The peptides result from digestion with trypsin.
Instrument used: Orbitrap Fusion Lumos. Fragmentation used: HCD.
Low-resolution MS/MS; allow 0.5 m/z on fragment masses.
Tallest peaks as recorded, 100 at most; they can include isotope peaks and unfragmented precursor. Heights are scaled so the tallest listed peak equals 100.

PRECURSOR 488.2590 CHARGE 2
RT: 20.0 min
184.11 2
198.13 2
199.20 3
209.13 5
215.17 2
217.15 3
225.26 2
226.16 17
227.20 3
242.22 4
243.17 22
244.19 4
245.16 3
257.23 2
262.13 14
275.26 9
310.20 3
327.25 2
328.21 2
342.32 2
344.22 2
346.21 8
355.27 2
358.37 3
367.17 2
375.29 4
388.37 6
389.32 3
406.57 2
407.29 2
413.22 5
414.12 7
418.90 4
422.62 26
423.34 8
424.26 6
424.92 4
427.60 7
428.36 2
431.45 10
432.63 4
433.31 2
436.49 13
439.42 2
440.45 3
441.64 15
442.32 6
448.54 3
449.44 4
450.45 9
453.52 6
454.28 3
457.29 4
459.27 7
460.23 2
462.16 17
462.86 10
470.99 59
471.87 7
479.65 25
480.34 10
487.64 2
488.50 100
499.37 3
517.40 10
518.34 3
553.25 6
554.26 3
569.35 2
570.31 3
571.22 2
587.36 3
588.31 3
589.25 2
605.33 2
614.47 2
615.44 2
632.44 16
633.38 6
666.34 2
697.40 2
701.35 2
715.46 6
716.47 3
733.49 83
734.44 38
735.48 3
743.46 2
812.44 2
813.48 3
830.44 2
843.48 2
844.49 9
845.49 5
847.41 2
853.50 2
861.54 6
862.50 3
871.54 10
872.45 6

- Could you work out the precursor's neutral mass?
  (m/z − 1.00728) × 2 = 974.503 Da.

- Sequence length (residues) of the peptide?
  It has 8 residues.

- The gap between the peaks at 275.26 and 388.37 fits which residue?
  The separation is 113.11, consistent with leucine or isoleucine (L/I) at residue mass 113.08.

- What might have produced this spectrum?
  NQTDELKK
Posterior probability: 0.99

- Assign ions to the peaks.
  215.17 is a2, 226.16 is b2-NH3, 243.17 is b2, 257.23 is y2-H2O, 275.26 is y2, 327.25 is b3-NH3, 344.22 is b3, 388.37 is y3, 431.45 is y7 2+, 459.27 is b4, 460.23 is b4 isotope, 479.65 is p-H2O 2+, 499.37 is y4-H2O, 517.40 is y4, 518.34 is y4 isotope, 570.31 is b5-H2O, 588.31 is b5, 589.25 is b5 isotope, 632.44 is y5, 633.38 is y5 isotope, 701.35 is b6, 715.46 is y6-H2O, 733.49 is y6, 734.44 is y6 isotope, 812.44 is b7-NH3, 843.48 is y7-H2O, 844.49 is y7-NH3, 845.49 is y7-NH3 isotope, 861.54 is y7, 862.50 is y7 isotope

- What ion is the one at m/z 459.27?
  You are looking at b4 at m/z 459.27, which corresponds to the first 4 residues (NQTD), charge 1+.

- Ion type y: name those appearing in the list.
  y2, y3, y4, y5, y6 and y7.